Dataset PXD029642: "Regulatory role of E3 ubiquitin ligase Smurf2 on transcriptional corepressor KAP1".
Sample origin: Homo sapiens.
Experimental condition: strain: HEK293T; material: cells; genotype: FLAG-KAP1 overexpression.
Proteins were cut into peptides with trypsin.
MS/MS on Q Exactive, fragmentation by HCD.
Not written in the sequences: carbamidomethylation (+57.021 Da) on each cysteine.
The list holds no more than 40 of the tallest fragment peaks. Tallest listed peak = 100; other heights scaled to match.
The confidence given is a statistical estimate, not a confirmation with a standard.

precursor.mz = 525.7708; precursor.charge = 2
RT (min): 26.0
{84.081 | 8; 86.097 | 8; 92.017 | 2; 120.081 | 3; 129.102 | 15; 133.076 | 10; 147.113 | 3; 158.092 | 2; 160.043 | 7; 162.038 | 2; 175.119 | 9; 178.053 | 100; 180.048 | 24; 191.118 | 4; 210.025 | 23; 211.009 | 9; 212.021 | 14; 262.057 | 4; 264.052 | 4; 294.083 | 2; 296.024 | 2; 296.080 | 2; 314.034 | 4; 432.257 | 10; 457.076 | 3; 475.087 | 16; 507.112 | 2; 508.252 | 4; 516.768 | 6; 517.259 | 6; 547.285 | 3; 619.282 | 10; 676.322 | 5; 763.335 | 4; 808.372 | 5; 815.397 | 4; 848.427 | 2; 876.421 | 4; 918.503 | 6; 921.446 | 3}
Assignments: y1 +R 175.119; y4 +GSL 432.257; y5 +D 547.285; y6 +E 676.322; b5 619.282; b7 +GS 763.335; b8 +L 876.421; y1-NH3 158.092; y7-NH3 815.397; a2 191.118; a8 848.427; precursor-H2O++ 516.768; precursor-NH3++ 517.259; immonium L/I 86.097; immonium F 120.081
Peptide: AFREDGSLR - almost certain
Error: +1.6 ppm
Backbone bonds with an ion: 5 of 8
Source protein: Zinc finger protein 114 (ZNF114, Q8NC26)
Residues: 229-237
Organism: Homo sapiens